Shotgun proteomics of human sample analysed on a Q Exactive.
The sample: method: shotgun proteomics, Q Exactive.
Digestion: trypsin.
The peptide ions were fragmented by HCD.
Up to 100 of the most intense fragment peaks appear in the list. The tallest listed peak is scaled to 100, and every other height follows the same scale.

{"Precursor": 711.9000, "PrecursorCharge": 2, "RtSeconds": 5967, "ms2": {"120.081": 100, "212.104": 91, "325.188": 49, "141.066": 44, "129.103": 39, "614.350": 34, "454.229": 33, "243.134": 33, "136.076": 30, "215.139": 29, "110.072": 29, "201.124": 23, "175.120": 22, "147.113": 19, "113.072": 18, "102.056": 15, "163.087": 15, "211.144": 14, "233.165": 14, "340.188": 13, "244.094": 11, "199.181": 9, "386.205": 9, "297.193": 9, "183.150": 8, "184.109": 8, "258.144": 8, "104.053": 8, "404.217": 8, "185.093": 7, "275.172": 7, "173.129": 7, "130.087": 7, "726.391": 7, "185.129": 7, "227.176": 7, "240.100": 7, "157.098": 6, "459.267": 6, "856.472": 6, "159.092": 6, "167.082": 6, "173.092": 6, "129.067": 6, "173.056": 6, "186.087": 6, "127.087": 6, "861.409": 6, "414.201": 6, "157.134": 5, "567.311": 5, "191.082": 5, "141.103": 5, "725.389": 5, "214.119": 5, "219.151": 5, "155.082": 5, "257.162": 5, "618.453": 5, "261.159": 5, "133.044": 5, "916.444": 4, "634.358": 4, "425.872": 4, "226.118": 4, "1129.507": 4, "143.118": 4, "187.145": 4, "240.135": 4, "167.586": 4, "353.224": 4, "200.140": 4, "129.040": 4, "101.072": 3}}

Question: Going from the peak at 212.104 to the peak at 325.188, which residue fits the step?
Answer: The residue mass of leucine or isoleucine (L/I) is 113.084, which matches the gap of 113.084.

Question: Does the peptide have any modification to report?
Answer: Yes. Modification(s): carbamylation on the N-terminus.

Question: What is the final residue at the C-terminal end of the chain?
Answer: K, that is, lysine.

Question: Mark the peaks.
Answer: 212.10 -> b2, 325.19 -> b3, 141.07 -> b1, 129.10 -> y1-18, 614.35 -> y5, 454.23 -> b4, 147.11 -> y1, 113.07 -> a1, 102.06 -> imm(E), 340.19 -> int(LEP), 386.21 -> y3-18, 297.19 -> a3, 184.11 -> a2, 258.14 -> y2-17, 404.22 -> y3, 275.17 -> y2, 130.09 -> y1-17, 856.47 -> y7, 567.31 -> b5, 725.39 -> y6-18, 257.16 -> y2-18, 101.07 -> imm(Q)

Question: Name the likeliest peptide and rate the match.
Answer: [+43.0058]-PALELLEPIEQK
Certainty: 90%
Also possible: none

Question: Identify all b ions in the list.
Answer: b1, b2, b3, b4 and b5.

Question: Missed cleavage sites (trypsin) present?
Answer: Count: 0.

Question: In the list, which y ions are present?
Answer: y1, y2, y3, y5 and y7.